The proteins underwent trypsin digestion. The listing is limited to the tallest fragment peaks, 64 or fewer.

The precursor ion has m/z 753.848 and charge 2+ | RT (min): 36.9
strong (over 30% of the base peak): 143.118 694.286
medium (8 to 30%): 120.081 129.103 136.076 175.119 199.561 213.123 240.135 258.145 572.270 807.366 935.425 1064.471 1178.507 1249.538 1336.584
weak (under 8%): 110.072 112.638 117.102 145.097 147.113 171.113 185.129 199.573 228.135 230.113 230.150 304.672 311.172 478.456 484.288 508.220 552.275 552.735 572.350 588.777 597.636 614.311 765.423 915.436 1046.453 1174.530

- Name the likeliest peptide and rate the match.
  (cam)-LSANEQLGESMDR (prob. 85%); alternatively none of these (prob. 15%)

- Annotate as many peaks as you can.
  - 143.118: a1
- 694.286: y6
- 175.119: y1
- 1336.584: y12
- 1178.507: y10
- 1249.538: y11
- 807.366: y7
- 935.425: y8
- 240.135: b2-18
- 1064.471: y9
- 258.145: b2
- 572.270: b5
- 1046.453: y9-18
- 230.150: a2
- 311.172: b3-18
- 508.220: y4
- 171.113: b1